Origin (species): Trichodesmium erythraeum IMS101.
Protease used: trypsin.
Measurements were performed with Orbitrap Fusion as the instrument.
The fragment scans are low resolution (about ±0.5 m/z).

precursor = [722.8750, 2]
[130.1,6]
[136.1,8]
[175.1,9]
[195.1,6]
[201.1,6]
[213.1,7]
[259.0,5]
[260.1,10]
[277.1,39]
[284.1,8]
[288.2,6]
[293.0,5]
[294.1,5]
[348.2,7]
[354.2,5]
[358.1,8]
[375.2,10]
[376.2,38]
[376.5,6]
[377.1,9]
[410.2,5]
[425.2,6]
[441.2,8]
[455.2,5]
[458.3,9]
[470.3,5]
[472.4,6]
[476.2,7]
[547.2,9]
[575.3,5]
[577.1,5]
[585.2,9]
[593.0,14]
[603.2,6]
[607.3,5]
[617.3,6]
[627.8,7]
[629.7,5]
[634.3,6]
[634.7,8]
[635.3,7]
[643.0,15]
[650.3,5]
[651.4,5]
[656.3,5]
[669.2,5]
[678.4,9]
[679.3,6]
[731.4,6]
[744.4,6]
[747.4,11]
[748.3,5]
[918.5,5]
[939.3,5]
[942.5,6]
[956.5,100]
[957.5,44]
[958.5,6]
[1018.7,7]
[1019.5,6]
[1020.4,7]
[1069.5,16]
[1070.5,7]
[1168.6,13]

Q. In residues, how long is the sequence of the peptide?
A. Its length is 12 residues.

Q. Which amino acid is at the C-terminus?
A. Arginine, R.

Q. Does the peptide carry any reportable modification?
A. Yes. What should be reported: oxidation on M1.

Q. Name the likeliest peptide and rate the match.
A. M[Oxidation]EVIPQQLDSIR
Match probability: 99%

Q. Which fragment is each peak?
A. 175.1 y1; 259.0 b2-H2O; 277.1 b2; 288.2 y2; 348.2 a3; 358.1 b3-H2O or y3-NH3; 375.2 y3; 376.2 b3; 585.2 y5-H2O or y10++; 603.2 y5; 731.4 y6; 956.5 y8; 957.5 y8 isotope; 1069.5 y9; 1168.6 y10

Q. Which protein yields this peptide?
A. Putative GAF sensor protein (Tery_3971, Q10XM8), residues 1 to 12.